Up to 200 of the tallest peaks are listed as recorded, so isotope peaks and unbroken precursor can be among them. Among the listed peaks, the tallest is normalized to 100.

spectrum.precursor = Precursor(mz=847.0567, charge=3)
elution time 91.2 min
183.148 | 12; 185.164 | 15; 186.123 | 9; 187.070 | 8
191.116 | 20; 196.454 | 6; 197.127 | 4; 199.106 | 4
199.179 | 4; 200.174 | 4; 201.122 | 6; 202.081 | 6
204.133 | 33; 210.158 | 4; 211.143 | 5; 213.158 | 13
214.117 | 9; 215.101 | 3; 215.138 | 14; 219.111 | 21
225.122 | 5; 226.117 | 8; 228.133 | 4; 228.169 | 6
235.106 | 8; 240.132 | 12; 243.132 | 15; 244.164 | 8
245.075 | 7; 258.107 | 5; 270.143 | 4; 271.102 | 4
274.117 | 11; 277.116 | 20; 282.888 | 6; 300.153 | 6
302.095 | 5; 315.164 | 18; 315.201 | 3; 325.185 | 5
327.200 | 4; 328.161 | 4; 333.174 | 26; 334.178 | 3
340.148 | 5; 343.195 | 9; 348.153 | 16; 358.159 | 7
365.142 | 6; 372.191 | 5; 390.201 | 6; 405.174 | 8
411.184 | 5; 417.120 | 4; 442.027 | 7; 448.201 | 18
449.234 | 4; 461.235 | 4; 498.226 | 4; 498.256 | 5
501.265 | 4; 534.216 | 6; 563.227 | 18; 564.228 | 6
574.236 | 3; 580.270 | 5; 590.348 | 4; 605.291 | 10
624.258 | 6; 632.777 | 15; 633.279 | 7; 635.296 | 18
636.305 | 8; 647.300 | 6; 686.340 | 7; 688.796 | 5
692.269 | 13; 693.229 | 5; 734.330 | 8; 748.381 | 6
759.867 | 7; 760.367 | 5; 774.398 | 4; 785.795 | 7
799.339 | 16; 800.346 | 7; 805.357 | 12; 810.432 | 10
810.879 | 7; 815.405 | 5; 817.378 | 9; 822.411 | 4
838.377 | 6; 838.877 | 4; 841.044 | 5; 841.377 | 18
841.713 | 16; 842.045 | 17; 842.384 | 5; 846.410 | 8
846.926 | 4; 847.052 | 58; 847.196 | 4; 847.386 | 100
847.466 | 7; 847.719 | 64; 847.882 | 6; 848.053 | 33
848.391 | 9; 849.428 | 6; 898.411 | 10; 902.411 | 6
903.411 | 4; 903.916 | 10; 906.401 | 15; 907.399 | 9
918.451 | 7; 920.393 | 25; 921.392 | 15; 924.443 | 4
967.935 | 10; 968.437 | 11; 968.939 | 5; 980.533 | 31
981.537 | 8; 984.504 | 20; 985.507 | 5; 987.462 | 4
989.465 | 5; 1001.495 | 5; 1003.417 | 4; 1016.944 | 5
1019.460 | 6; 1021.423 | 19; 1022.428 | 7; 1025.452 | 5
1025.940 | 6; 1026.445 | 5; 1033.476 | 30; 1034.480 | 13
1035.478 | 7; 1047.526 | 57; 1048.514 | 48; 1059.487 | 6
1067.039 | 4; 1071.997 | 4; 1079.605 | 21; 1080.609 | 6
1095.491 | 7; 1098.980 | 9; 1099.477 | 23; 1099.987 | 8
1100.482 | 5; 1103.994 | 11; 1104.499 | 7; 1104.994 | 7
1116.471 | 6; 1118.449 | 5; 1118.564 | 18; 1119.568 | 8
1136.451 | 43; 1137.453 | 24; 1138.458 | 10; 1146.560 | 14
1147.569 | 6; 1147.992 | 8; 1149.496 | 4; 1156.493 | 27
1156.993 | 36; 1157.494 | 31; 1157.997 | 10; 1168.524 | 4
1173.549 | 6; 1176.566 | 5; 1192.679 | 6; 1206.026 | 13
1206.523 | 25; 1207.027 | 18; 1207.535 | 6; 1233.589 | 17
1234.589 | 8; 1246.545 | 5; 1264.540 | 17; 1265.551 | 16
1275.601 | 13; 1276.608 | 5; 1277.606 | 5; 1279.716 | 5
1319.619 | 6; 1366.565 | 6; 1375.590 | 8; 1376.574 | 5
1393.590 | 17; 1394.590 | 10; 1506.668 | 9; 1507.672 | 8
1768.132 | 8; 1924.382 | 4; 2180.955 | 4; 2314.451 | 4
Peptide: KVDFDEGELLEKDDTLEDDEGK, near certain, 99%
Modifications: none
Chemical formula: C107H167N25O46
Calculated mass: 2538.1497 Da
Precursor mass error: -0.6 ppm
Intensity explained: 60%
Bond coverage: 19 of 21
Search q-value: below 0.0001
Protein match: Eukaryotic translation initiation factor 2 subunit 2 (EIF2S2, A0A671VTR2)
Position in protein: 154-175
Stretches of unproven order: G7-E8, G21-K22
Fragment annotation: 186.123: y2-H2O, 187.070: int(EG), 197.127: int(TL-H2O), 200.174: a2, 204.133: y2, 210.158: b2-H2O, 211.143: b2-NH3, 215.101: int(VD), 215.138: int(TL), 225.122: int(EL-H2O), 228.169: b2, 243.132: int(EL), 245.075: int(DE), 300.153: int(GEL), 302.095: int(DEG), 315.164: y3-H2O, 315.201: a3, 325.185: b3-H2O, 333.174: y3, 334.178: y3 M+1, 340.148: int(LED-H2O), 343.195: b3, 358.159: int(LED), 417.120: int(DDEG), 448.201: y4, 563.227: y5, 564.228: y5 M+1, 605.291: b5, 624.258: y11-NH3^2+, 632.777: y11^2+, 633.279: y11^2+ M+1, 692.269: y6, 734.330: b6, 759.867: b13^2+, 760.367: b13^2+ M+1, 805.357: y7, 817.378: b14^2+, 841.044: p-H2O^3+, 841.377: p-NH3^3+, 841.713: p-NH3^3+ M+1, 842.045: p-NH3^3+ M+2, 842.384: p-NH3^3+ M+3, 847.052: p^3+, 847.386: p^3+ M+1, 847.719: p^3+ M+2, 848.053: p^3+ M+3, 906.401: y8, 907.399: y8 M+1, 920.393: b8, 921.392: b8 M+1, 924.443: b16^2+, 967.935: y17^2+, 968.437: y17^2+ M+1, 968.939: y17^2+ M+2, 1003.417: y9-H2O, 1021.423: y9, 1022.428: y9 M+1, 1025.452: y18^2+, 1033.476: b9, 1034.480: b9 M+1, 1035.478: b9 M+2, 1098.980: y19^2+, 1099.477: y19^2+ M+1, 1099.987: y19^2+ M+2, 1100.482: y19^2+ M+3, 1103.994: b19^2+, 1104.499: b19^2+ M+1, 1104.994: b19^2+ M+2, 1118.449: y10-H2O, 1118.564: a10, 1119.568: a10 M+1, 1136.451: y10, 1137.453: y10 M+1, 1138.458: y10 M+2, 1146.560: b10, 1147.569: b10 M+1, 1156.493: y20^2+, 1156.993: y20^2+ M+1, 1157.494: y20^2+ M+2, 1157.997: y20^2+ M+3, 1206.026: y21^2+, 1206.523: y21^2+ M+1, 1207.027: y21^2+ M+2, 1207.535: y21^2+ M+3, 1246.545: y11-H2O, 1264.540: y11, 1265.551: y11 M+1, 1275.601: b11, 1276.608: b11 M+1, 1277.606: b11 M+2, 1375.590: y12-H2O, 1393.590: y12, 1394.590: y12 M+1, 1506.668: y13, 1507.672: y13 M+1

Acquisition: This sample is of Sparus aurata origin. The sample: material: skin mucus; treatment: hypoxia. The protease used was trypsin. Note that the instrument was Q Exactive.